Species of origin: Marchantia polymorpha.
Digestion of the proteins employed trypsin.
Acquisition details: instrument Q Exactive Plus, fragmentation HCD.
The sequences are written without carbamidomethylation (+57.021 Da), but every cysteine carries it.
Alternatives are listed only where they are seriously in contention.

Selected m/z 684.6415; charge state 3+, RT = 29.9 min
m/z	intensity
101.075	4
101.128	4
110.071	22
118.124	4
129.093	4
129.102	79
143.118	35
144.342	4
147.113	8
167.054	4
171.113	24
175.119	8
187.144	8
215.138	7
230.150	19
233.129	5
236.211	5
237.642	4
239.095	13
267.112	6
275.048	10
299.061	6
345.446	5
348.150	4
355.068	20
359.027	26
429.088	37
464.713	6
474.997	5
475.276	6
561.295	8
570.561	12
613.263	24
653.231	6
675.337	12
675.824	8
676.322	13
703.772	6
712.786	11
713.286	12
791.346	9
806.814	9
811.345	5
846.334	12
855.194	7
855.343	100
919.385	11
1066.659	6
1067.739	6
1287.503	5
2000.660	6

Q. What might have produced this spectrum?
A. ITKPGMHDDEHDDEGLSR
Confidence in the match: confident, 99%

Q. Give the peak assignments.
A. immonium H 110.071; y1 175.119; a2 187.144; b2 215.138; y8^2 464.713; y5 561.295; y15^3 570.561; y16^3 613.263; int PGMHDD 653.231; y6 676.322; y12-H2O^2 703.772; y12^2 712.786; y12^2 isotope 713.286; y7 791.346; y14^2 806.814; y15-H2O^2 846.334; y15^2 855.343; y16^2 919.385; y11 1287.503